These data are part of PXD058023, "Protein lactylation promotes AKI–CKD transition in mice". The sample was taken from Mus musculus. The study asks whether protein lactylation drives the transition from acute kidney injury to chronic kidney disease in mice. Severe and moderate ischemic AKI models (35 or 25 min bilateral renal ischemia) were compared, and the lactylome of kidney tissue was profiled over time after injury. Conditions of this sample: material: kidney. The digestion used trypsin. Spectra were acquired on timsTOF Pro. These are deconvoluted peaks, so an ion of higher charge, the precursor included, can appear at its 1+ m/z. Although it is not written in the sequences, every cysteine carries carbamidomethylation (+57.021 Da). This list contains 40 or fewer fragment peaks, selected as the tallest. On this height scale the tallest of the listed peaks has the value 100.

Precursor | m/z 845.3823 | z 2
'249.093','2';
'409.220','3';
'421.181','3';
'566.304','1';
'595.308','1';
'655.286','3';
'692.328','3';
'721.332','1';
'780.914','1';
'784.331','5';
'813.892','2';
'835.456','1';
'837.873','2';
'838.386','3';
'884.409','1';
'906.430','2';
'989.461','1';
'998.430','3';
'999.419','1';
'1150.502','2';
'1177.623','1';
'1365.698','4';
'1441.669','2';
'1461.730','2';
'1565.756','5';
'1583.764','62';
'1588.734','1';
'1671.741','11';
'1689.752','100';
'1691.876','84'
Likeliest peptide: TM(ox)TQK(hib)DVEDMFSR (confidence 35%)
Precursor neutral mass: 1688.750 Da
Explained peaks: 409.22 -> y3, 655.29 -> y5, 784.33 -> y6, 998.43 -> y8, 1441.67 -> y11, 721.33 -> y11 2+, 249.09 -> b2, 692.33 -> b5, 906.43 -> b7, 1150.50 -> b9, 1689.75 -> parent